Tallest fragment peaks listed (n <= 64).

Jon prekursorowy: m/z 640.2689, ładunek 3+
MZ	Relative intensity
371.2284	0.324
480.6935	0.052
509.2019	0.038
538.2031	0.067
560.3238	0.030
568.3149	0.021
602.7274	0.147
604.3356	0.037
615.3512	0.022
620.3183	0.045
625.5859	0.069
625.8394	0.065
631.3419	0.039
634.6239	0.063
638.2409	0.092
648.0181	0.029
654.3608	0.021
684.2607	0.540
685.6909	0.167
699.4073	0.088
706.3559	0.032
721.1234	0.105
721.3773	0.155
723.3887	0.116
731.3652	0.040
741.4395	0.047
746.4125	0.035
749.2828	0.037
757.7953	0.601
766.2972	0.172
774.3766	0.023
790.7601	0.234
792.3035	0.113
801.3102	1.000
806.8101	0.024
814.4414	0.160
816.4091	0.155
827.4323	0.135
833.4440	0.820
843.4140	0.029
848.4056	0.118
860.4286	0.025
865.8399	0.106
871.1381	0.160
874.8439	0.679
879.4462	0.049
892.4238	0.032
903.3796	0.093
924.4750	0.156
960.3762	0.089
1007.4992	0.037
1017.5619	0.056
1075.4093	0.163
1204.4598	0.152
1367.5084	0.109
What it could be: {"GLFSFYEDGHQEC(+57.02)C(+57.02)R(+14.02)": "low, 55%", "GLFSFYEDGHQE(+14.02)C(+57.02)C(+57.02)R": "very low, 30%"}
Positional isomers that this scan does not fully resolve.
Assignments, taking the likeliest candidate: y7++ 480.6935 | y3 509.2019 | y8++ 538.2031 | y9++ 602.7274 | y4 638.2409 | y10++ 684.2607 | y5-NH3 749.2828 | y11++ 757.7953 | y5 766.2972 | y12-H2O++ 792.3035 | y12++ 801.3102 | b14++ 865.8399 | y13++ 874.8439 | y7 960.3762 | y8 1075.4093 | y9 1204.4598 | y10 1367.5084

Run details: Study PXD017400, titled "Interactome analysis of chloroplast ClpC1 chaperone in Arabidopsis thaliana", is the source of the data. Biological source: Arabidopsis thaliana. In vivo substrate trapping of the chloroplast chaperone CLPC1 in Arabidopsis thaliana. Rosette leaf extracts from plants expressing STREPII-tagged CLPC1 wild type or a Walker B trap mutant were affinity purified and analysed by gel-slice LC-MS/MS to find enriched interactors. Conditions of this sample: material: rosette leaf, StrepTactin affinity eluate. Cleavage enzyme: trypsin. Acquisition was done on Q Exactive.